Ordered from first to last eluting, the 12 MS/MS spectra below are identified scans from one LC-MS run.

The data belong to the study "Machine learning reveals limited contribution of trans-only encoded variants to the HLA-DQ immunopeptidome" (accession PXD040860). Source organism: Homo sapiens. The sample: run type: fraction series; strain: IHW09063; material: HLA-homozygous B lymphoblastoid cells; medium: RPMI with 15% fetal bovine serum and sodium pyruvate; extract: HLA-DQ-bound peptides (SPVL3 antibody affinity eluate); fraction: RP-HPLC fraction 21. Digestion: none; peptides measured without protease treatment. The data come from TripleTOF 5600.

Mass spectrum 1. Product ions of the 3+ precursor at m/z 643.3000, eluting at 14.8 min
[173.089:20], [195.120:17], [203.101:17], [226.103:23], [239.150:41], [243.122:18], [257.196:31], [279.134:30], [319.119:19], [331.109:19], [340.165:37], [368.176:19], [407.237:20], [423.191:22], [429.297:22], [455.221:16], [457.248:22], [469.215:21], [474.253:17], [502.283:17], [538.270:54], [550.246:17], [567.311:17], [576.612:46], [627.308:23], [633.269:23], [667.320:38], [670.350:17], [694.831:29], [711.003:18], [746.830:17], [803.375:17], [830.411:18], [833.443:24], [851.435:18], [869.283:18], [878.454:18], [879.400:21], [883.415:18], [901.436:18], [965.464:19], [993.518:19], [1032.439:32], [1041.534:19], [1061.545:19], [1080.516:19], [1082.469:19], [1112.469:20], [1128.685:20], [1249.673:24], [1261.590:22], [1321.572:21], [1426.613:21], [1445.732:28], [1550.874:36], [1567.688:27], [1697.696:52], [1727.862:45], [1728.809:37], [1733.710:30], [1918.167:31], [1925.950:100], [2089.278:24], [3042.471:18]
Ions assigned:
173.089 → a2
279.134 → y2
340.165 → internal PNQ
407.237 → y3
469.215 → internal PNQE
538.270 → y4
576.612 → y14+++
667.320 → y5
694.831 → y11++
830.411 → y6
878.454 → b8-H2O
879.400 → b8-NH3
965.464 → b9-H2O
1032.439 → y8
1080.516 → b10-H2O
1261.590 → b11
1727.862 → y14
Sequence: EAPNQEKVSDYEMKLM(+15.99) (confidence 95%)

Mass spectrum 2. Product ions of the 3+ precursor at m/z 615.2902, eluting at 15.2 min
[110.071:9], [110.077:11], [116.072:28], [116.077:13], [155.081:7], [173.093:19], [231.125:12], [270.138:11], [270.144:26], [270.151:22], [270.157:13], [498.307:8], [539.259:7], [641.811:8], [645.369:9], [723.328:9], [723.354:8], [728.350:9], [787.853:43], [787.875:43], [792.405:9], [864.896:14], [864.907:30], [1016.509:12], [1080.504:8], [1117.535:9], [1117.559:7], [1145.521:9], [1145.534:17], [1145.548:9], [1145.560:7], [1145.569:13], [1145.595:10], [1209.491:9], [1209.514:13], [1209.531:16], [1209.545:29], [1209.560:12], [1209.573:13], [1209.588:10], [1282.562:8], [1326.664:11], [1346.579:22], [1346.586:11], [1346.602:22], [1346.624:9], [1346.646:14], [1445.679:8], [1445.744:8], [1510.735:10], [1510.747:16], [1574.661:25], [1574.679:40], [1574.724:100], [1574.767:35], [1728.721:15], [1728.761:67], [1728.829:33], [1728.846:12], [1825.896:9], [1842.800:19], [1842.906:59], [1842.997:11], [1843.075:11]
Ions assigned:
110.071 → Imm-H
116.072 → y1
155.081 → y2-H2O
173.093 → y2
270.144 → y3
498.307 → b4
645.369 → b5
723.328 → b12++
787.853 → b13++
792.405 → b6
864.896 → b15++
1016.509 → b9-CH4SO
1080.504 → b9
1145.548 → b10-CH4SO
1209.545 → b10
1282.562 → y12-CH4SO
1346.579 → y12
1346.602 → b11
1445.679 → b12
1510.735 → b13-CH4SO
1574.724 → b13
1728.761 → b15
Sequence: ILRDFM(+15.99)GCQEHVEPGP (confidence 99%)

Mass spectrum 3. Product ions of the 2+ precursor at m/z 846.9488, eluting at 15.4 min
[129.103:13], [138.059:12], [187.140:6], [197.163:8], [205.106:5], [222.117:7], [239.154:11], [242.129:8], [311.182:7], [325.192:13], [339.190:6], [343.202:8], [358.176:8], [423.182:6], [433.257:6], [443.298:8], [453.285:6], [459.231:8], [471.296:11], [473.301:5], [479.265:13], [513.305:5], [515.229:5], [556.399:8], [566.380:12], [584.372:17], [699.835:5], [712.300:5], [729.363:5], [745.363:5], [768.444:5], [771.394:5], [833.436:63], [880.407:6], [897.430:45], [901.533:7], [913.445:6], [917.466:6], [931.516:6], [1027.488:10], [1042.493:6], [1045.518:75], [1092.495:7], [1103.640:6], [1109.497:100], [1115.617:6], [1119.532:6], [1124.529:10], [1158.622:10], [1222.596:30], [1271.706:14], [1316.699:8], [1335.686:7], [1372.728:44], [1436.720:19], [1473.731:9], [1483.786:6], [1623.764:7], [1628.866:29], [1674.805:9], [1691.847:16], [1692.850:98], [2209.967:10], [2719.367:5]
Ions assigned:
239.154 → b2-H2O
325.192 → internal QTI-H2O
343.202 → internal QTI
443.298 → a4
453.285 → b4-H2O
471.296 → b4
566.380 → b5-H2O
584.372 → b5
833.436 → y7-CH4SO
880.407 → y7-NH3
897.430 → y7
1045.518 → y9-CH4SO
1092.495 → y9-NH3
1109.497 → y9
1115.617 → b9
1222.596 → y10
1335.686 → y11
1372.728 → y12-CH4SO
1436.720 → y12
Sequence: KQTIIPDYRNM(+15.99)IGQ (confidence 90%)

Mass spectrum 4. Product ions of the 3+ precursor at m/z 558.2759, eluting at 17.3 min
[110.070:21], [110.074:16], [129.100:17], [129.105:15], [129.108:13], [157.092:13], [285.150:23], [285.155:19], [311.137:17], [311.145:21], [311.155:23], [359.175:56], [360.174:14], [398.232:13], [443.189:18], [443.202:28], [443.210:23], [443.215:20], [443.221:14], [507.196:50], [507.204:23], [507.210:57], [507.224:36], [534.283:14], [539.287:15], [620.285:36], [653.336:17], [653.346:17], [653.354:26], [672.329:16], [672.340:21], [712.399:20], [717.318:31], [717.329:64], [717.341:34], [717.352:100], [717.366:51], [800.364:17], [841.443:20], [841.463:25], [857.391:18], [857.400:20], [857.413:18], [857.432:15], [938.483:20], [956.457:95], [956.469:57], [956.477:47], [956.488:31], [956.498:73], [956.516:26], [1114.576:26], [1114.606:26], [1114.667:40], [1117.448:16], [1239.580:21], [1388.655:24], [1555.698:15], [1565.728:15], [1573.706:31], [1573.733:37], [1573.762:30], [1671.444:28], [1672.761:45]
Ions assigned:
110.070 → Imm-H
129.100 → a2
285.155 → b3
359.175 → y6++
360.174 → y3
443.202 → y4-CH4SO
507.204 → y4
620.285 → y5
653.346 → y6-CH4SO
712.399 → b7
717.341 → y6
841.443 → b8
956.469 → b9
1388.655 → y12
1555.698 → y14-H2O
1573.733 → y14
Sequence: VGQLKADEDPIM(+15.99)GFH (confidence 99%)

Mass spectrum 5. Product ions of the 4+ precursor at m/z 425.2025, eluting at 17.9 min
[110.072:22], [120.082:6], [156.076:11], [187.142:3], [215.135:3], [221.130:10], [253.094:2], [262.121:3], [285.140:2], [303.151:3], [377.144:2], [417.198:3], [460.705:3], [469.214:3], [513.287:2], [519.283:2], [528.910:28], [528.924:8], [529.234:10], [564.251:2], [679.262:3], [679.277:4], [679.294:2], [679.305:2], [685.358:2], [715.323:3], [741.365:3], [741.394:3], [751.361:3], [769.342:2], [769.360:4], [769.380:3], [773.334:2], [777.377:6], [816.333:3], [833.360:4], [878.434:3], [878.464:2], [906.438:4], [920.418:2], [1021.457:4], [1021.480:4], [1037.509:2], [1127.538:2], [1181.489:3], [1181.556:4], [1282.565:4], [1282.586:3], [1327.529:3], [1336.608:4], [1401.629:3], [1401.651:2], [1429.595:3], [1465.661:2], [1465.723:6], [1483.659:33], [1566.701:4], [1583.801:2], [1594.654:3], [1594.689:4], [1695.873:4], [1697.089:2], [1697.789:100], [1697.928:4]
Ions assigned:
110.072 → Imm-H
120.082 → Imm-F
156.076 → y1
187.142 → a2
215.135 → b2
285.140 → y2-H2O
303.151 → y2
377.144 → internal DFN
417.198 → y3
528.910 → y12+++
564.251 → y4
679.277 → y5
777.377 → b6-H2O
816.333 → y6
1336.608 → y10
1465.661 → y11-H2O
1483.659 → y11
1566.701 → y12-H2O
1697.789 → parent
Sequence: ITFNRYSHDFNFH (confidence 99%)

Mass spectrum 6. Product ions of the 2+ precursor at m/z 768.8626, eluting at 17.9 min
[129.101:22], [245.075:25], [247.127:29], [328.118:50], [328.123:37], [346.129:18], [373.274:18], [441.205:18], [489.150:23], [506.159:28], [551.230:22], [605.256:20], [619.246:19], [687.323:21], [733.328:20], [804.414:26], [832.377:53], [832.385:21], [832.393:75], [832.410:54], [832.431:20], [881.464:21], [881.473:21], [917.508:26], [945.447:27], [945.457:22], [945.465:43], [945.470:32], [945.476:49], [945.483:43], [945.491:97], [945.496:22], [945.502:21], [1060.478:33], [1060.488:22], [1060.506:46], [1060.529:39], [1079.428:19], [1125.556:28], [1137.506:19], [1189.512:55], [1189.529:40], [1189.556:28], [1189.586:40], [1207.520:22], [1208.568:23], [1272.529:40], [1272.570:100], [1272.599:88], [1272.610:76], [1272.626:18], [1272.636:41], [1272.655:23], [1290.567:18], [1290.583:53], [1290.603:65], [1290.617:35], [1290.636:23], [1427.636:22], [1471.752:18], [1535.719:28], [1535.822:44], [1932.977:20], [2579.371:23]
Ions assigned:
247.127 → y2
687.323 → y6-H2O
733.328 → b6
804.414 → y7
832.385 → b7
881.473 → b8-CH4SO
945.470 → b8
1060.506 → b9
1189.529 → b10
1272.570 → b11-H2O
1290.583 → b11
Sequence: KVDENM(+15.99)VIDETLD (confidence 99%)

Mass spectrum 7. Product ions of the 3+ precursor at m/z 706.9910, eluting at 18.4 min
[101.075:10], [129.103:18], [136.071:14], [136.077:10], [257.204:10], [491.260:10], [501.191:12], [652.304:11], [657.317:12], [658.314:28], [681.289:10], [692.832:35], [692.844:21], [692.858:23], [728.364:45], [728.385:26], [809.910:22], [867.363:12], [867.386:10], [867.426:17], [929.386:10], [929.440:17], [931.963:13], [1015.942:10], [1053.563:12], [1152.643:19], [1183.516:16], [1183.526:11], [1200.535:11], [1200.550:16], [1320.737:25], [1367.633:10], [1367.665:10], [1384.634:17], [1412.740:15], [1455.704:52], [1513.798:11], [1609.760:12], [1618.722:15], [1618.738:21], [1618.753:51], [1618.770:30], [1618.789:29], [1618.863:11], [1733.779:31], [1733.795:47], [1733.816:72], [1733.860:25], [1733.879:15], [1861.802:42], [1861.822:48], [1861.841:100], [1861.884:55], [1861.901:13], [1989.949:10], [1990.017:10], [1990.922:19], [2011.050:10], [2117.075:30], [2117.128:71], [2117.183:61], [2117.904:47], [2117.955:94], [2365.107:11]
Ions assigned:
136.077 → Imm-Y
501.191 → b5
652.304 → y6
657.317 → y11++
692.832 → y12++
728.364 → y13++
809.910 → y14++
867.386 → y15++
929.386 → y8
929.440 → b16++
1015.942 → y18-NH3++
1183.516 → y10-NH3
1200.535 → y10
1367.633 → y12-NH3
1384.634 → y12
1455.704 → y13
1618.753 → y14
1733.795 → y15
1990.922 → y17
Sequence: AGQEDYAAIRDNYFRSGEG (confidence 99%)

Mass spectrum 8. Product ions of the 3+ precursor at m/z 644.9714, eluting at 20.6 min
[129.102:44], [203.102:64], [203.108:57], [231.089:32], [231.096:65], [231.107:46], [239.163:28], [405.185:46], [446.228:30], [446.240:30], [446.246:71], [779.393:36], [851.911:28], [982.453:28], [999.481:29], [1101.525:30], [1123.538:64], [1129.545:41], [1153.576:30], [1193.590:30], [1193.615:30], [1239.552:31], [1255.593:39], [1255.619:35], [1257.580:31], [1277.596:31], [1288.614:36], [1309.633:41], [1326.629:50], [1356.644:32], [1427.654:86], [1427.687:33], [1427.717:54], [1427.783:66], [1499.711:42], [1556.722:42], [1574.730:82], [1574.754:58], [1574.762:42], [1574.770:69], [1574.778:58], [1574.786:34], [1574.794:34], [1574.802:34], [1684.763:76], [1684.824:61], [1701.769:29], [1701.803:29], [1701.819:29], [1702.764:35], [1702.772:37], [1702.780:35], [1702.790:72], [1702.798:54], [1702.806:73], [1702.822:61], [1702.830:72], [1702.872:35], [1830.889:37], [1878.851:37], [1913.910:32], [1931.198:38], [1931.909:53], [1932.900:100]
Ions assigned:
203.102 → a2
231.096 → b2
405.185 → internal EQF
446.240 → y4
851.911 → y14++
1193.590 → b10
1255.593 → y10
1309.633 → y11-NH3
1326.629 → y11
1356.644 → b11
1427.687 → y12
1556.722 → y13-H2O
1574.754 → y13
1684.763 → y14-H2O
1702.806 → y14
1932.900 → parent
Sequence: TEQFTAMRDLYMKNGQ (confidence 99%)

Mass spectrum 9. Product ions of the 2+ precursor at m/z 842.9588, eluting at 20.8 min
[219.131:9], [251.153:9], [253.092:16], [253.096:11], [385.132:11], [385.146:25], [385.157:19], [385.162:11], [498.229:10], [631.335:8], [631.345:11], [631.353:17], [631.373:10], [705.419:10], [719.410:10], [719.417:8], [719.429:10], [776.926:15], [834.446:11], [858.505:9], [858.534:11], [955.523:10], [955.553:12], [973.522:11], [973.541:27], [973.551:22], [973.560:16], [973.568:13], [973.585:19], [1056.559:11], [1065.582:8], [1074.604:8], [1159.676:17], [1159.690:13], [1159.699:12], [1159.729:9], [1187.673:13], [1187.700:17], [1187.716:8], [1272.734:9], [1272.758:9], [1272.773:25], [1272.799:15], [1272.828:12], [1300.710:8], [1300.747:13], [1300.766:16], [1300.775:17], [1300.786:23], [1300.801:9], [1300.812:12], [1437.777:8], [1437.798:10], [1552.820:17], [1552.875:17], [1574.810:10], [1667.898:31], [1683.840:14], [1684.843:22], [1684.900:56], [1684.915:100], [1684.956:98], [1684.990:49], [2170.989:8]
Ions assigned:
385.146 → y3
498.229 → y4
631.353 → b5
719.417 → b12++
776.926 → b13++
834.446 → parent-NH3++
858.534 → b7
955.523 → b8-H2O
973.551 → b8
1056.559 → b9-H2O
1074.604 → b9
1159.690 → a10
1187.673 → b10
1272.773 → a11
1300.766 → b11
1437.798 → b12
1552.875 → b13
1684.900 → parent
Sequence: LVFRDVKDTILHDN (confidence 99%)

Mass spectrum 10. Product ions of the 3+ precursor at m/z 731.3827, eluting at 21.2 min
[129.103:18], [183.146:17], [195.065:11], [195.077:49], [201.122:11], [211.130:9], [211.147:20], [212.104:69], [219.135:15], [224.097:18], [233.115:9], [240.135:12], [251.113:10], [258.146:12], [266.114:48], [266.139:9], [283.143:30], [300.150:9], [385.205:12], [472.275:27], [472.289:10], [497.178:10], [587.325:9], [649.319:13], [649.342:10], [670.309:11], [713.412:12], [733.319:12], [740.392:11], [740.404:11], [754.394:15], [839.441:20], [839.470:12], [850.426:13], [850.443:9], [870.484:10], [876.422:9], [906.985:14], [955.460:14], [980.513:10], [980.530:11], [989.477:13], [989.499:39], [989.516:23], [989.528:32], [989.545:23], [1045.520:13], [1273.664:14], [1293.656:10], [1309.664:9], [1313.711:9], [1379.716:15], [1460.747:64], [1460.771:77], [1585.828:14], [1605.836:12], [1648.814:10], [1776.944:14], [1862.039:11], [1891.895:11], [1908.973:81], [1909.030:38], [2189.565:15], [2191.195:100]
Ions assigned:
195.077 → b2-NH3
212.104 → b2
233.115 → y2
266.114 → b3-NH3
283.143 → b3
385.205 → y4-H2O
649.319 → b7-H2O
754.394 → y14-H2O++
850.426 → y16++
906.985 → y17++
980.513 → b19++
1045.520 → y9
Sequence: NPAPLSSPLNGVHDRAYVAVD (confidence 90%)

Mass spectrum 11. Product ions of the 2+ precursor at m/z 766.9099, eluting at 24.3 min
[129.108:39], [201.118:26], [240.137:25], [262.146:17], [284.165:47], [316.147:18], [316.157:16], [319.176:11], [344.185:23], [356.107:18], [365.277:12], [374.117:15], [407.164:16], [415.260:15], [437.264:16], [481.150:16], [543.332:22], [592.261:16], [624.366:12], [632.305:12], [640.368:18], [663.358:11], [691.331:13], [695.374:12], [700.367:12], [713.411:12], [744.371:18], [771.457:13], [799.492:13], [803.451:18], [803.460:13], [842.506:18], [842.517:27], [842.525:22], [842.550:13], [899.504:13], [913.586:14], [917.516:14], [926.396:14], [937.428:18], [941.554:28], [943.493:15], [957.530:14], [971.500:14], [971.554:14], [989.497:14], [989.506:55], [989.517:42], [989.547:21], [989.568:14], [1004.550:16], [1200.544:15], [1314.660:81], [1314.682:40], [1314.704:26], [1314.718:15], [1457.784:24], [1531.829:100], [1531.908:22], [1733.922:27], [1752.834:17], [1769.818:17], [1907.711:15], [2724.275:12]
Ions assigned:
201.118 → b2
284.165 → b3-H2O
316.147 → y3-H2O
356.107 → internal EED-H2O
374.117 → internal EED
415.260 → b4
543.332 → b5
592.261 → y5
640.368 → b6-H2O
691.331 → y6
771.457 → b7
842.506 → b8
913.586 → a9
941.554 → b9
1314.682 → b12
Sequence: ISTIKDIAVEEDLS (confidence 99%)

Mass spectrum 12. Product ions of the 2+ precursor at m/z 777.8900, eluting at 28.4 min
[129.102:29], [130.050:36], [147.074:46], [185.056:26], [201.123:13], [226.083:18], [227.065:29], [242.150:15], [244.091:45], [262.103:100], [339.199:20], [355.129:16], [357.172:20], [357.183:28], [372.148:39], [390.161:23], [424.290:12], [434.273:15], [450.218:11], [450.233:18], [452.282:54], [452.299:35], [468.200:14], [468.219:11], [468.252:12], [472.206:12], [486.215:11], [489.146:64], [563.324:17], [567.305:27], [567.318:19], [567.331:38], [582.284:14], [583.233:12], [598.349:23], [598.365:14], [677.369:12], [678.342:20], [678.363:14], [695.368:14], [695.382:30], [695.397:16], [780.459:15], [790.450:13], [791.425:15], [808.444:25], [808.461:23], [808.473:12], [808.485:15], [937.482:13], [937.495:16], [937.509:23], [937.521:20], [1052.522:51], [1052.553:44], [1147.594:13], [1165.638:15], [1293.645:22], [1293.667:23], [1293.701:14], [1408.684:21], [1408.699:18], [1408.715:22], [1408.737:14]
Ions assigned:
130.050 → y1-NH3
147.074 → y1
242.150 → internal QI
244.091 → y2-H2O
262.103 → y2
339.199 → b3
357.172 → internal IDQ
372.148 → y3-H2O
390.161 → y3
424.290 → a4
434.273 → b4-H2O
452.282 → b4
472.206 → internal DLQD
486.215 → y4-NH3
567.318 → b5
677.369 → b6-H2O
678.342 → b6-NH3
695.368 → b6
780.459 → a7
790.450 → b7-H2O
791.425 → b7-NH3
808.461 → b7
937.495 → b8
1052.522 → b9
1147.594 → b10-H2O
1165.638 → b10
1293.667 → b11
1408.699 → b12
Sequence: (-17.03)-QVKIDQIEDLQDQ (confidence 99%)